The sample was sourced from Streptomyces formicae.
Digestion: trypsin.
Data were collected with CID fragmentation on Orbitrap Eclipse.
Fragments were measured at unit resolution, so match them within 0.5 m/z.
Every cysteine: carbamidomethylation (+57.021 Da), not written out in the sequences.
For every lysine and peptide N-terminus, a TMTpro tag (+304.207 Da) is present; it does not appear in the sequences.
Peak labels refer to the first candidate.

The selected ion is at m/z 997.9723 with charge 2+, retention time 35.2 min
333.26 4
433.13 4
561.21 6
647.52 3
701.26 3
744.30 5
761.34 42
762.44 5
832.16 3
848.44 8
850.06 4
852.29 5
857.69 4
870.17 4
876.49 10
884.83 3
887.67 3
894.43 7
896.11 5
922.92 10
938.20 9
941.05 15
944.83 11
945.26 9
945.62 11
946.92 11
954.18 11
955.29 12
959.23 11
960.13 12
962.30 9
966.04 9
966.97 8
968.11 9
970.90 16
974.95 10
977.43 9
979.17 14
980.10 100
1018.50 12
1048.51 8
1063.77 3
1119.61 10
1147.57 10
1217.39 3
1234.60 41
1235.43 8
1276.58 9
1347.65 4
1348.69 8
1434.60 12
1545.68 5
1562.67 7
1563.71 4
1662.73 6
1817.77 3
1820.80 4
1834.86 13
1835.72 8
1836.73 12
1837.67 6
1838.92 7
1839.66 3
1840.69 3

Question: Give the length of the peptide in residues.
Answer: 17 residues.

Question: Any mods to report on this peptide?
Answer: Nope.

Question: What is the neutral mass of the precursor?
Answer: The calculation (m/z − 1.00728) × 2 returns 1993.930 Da.

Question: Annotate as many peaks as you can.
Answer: 333.26 y3 +SAR | 647.52 y7 | 761.34 y8 +N | 876.49 y9 +D | 1018.50 y11 +AA | 1147.57 y12 +E | 1276.58 y13 +E | 1347.65 y14 +A | 1434.60 y15 +S | 1562.67 y16 +Q | 561.21 b2 +QQ | 848.44 b5 +SAE | 977.43 b6 +E | 1048.51 b7 +A | 1119.61 b8 +A | 1234.60 b9 +D | 1348.69 b10 +N | 1662.73 b14 | 1820.80 b16 +SA | 744.30 y8-NH3 | 1545.68 y16-NH3 | 762.44 y8 M+1 | 1235.43 b9 M+1 | 1563.71 y16 M+1

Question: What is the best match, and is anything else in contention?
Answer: QQSAEEAADNGAGESAR (99%)

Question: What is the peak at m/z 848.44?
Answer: The ion b5 gives the peak at m/z 848.44; it corresponds to the first 5 residues (QQSAE), charge 1+.

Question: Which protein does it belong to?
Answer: Gliding motility protein (KY5_5917c, A0A291QHL8), residues 82 to 98.

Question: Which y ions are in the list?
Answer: y3, y7, y8, y9, y11, y12, y13, y14, y15 and y16.